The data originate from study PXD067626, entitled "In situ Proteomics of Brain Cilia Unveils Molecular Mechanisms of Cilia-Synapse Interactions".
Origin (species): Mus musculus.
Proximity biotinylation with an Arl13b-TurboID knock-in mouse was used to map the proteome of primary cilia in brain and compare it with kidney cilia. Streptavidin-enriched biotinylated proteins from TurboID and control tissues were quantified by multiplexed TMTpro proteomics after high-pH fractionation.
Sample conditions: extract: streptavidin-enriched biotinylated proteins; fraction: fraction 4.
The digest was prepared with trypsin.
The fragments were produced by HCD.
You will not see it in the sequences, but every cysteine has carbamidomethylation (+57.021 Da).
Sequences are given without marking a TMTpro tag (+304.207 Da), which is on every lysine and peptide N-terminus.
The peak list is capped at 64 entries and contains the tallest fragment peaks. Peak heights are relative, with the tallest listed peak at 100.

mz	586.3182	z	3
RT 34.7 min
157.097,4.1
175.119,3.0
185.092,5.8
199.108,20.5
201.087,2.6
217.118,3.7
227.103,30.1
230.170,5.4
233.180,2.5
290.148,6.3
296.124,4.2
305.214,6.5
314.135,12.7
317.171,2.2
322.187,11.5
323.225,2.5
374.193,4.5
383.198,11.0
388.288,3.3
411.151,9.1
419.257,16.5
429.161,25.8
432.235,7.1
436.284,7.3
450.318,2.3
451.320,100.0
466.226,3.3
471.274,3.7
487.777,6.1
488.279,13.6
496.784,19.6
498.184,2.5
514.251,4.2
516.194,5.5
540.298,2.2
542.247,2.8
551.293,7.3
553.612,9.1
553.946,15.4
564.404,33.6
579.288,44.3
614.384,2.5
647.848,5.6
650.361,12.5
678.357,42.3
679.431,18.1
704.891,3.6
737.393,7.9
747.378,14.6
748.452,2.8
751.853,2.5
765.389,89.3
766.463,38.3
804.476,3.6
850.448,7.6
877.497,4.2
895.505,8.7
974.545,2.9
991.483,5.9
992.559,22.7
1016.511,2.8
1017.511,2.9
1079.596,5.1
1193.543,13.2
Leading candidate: NCVSPESDIK
Conf.: high
PTMs: only the fixed ones
Elemental formula: C62[13C]14H127N15[15N]4O25S
Precursor error: +0.3 ppm
Intensity explained: 78%
Bond coverage: 9 of 9
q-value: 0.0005
Protein: Solute carrier family 22 member 23 (Slc22a23, Q3UHH2)
Protein positions: 385-394
Species: Mus musculus
Peaks accounted for:
* 451.320 = y1
* 564.404 = y2
* 679.431 = y3
* 766.463 = y4
* 895.505 = y5
* 992.559 = y6
* 496.784 = y6++
* 1079.596 = y7
* 540.298 = y7++
* 419.257 = b1
* 579.288 = b2
* 678.357 = b3
* 765.389 = b4
* 991.483 = b6
* 1193.543 = b8
* 748.452 = y4-H2O
* 877.497 = y5-H2O
* 974.545 = y6-H2O
* 487.777 = y6-H2O++
* 747.378 = b4-H2O
* 551.293 = a2
* 650.361 = a3
* 737.393 = a4
* 157.097 = SP-CO internal
* 185.092 = SP internal
* 199.108 = PE-CO internal
* 227.103 = PE internal
* 296.124 = SPE-H2O internal
* 314.135 = SPE internal
* 429.161 = PESD internal
* 542.247 = PESDI internal
* 305.214 = whole tag